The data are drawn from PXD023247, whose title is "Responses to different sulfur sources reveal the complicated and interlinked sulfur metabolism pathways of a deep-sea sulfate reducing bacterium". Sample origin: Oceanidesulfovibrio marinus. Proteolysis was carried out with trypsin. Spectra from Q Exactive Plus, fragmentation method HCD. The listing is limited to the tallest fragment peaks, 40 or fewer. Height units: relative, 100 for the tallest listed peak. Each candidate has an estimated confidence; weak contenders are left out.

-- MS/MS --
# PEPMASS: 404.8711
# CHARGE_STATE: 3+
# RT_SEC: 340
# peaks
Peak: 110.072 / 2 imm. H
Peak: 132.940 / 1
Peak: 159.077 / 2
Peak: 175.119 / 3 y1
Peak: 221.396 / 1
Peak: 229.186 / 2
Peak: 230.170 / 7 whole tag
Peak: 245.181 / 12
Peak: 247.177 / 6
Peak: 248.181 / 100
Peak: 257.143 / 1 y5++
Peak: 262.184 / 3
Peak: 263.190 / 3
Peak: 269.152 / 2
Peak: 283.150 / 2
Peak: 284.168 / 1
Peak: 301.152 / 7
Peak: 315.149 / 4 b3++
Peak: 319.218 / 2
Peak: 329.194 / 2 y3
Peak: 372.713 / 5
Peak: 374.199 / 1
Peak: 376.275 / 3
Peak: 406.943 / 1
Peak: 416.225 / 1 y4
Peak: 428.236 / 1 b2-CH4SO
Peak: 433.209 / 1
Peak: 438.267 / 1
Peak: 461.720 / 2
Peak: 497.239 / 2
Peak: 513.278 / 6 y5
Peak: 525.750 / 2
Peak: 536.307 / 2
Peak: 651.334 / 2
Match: (tmt)-M(ox)DHAPSPGR (fairly confident, 90%)
Formula: C47[13C]4H82N15[15N]O16S | Theoretical neutral mass: 1211.5920 Da | Precursor mass error: -0.4 ppm | Explained intensity: 14% | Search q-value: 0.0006 | Source protein: AarF/ABC1/UbiB kinase family protein (DQK91_20570, A0A6P1ZCA6) | Residues: 1-9 | Species: Oceanidesulfovibrio marinus | Neutral mass: 1211.591 Da | Order not fixed by the main ion series: M1-H3, P7-G8